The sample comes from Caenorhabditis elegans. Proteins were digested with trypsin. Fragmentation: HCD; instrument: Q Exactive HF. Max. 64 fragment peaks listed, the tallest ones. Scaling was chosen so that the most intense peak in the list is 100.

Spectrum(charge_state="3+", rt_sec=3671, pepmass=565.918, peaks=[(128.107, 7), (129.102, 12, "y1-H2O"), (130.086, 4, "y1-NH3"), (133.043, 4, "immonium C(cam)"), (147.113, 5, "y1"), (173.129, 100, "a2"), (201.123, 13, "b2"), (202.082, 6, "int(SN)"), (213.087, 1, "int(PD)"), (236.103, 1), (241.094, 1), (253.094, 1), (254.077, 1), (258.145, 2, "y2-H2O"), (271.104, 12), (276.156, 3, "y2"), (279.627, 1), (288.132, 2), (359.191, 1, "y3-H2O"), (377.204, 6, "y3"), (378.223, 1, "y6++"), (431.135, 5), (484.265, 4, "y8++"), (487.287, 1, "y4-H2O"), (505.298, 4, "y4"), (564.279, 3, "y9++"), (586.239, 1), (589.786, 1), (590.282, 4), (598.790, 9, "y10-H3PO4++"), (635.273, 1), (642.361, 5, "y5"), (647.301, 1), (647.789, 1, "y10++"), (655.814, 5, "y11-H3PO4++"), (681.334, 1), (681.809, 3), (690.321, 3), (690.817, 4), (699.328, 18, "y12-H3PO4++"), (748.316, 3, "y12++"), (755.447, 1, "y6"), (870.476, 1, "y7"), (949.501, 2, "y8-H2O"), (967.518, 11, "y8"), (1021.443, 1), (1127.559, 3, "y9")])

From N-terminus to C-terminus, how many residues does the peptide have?
It has 14 residues.

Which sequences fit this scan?
SISNS(+79.97)C(+57.02)PDLHKTEK (prob. 99%)

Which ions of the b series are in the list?
b2.

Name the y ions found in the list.
y1, y2, y3, y4, y5, y6, y7, y8, y9, y10 and y12.

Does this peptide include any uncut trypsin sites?
1, on the C-terminal side of K11.